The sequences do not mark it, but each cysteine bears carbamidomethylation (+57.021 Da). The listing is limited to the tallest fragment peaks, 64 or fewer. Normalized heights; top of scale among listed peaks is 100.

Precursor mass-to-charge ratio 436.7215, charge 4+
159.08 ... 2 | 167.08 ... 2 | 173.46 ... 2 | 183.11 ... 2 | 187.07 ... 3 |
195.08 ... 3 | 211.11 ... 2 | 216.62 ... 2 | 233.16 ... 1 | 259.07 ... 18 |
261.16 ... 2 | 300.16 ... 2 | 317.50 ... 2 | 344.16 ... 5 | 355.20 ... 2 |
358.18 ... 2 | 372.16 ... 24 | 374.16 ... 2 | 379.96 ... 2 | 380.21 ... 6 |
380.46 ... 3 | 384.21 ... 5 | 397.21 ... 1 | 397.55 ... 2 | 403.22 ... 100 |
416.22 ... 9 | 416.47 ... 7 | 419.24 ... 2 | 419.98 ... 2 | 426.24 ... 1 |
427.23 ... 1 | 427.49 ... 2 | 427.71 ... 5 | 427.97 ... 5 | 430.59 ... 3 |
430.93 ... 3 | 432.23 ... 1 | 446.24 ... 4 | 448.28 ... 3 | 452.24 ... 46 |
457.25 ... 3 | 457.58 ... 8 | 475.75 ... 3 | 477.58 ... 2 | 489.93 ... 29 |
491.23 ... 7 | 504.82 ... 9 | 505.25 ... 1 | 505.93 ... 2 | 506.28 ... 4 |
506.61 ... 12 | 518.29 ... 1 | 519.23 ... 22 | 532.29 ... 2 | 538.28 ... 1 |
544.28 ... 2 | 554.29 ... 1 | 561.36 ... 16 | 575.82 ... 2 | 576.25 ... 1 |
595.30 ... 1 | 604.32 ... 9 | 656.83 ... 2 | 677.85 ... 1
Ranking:
- EM(+15.99)LFGSLARPGHPMGK | fairly high
Chemical formula: C76H122N22O21S2; Calculated monoisotopic mass: 1742.8596 Da; Bonds covered: 7 of 15; Protein match: Nardilysin (Nrdc, Q8BHG1); Position in protein: 338-353; Taxon: Mus musculus; Observed mass: 1742.857 Da; Residues the ladder does not order: E1-M2, A8-H12, P13-K16
Explained peaks:
432.23,y4
216.62,y4^2+
475.75,y9^2+
317.50,y9^3+
532.29,y10^2+ +L
355.20,y10^3+
575.82,y11^2+ +S
384.21,y11^3+
604.32,y12^2+ +G
403.22,y12^3+
677.85,y13^2+ +F
452.24,y13^3+
489.93,y14^3+ +L
656.83,b12^2+
259.07,b2-18
372.16,b3-18
519.23,b4-18
576.25,b5-18
233.16,internal-LF-28
261.16,internal-LF

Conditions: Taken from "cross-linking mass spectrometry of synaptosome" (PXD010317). The material is from Mus musculus. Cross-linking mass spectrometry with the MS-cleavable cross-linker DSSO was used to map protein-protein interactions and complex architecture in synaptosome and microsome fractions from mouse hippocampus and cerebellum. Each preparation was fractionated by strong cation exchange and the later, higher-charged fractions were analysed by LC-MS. Conditions of this sample: run type: fraction series; strain: C57BL/6; material: hippocampus; extract: synaptosome fraction; treatment: DSSO cross-linking; fraction: SCX fraction 19. Enzymatic digestion was performed using trypsin. Note that the data were acquired on LTQ Orbitrap Elite with CID fragmentation.